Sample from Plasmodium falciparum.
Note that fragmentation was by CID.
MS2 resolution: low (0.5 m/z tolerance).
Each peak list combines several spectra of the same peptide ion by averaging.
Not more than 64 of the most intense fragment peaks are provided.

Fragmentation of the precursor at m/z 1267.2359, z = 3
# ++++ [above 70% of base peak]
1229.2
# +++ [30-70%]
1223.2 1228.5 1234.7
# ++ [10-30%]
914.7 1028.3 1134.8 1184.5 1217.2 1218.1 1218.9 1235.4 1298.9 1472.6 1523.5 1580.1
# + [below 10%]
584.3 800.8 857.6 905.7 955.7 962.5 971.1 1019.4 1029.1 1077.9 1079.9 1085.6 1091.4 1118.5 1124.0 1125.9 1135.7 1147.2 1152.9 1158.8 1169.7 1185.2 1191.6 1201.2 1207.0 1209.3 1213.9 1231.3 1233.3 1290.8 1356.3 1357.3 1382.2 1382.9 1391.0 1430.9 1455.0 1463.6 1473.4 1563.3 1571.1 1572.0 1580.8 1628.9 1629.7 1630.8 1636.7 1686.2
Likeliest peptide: EVSDLNTYS[Phospho]DNDVNVNINNSSNNIEKENPPKDK, possible, 50%; or EVSDLNT[Phospho]YSDNDVNVNINNSSNNIEKENPPKDK, unlikely, 30%; or EVSDLNTY[Phospho]SDNDVNVNINNSSNNIEKENPPKDK, unlikely, 10%; or EVS[Phospho]DLNTYSDNDVNVNINNSSNNIEKENPPKDK, unlikely, 10%
Peak assignments for the first candidate:
| m/z | ion |
|---|---|
| 1234.7 | parent-H3PO4+++ |
| 1028.3 | y18++ |
| 1134.8 | y20++ |
| 914.7 | y16++ |
| 1184.5 | y21++ |
| 1218.9 | b32+++ or y32-NH3+++ |
| 1472.6 | y26-H3PO4++ |
| 1298.9 | y23++ |
| 1580.1 | y28-H3PO4++ |
| 1572.0 | y27++ |
| 971.1 | y17++ |
| 1356.3 | y24++ |
| 584.3 | y5 |
| 955.7 | y8 |
| 1628.9 | y28++ |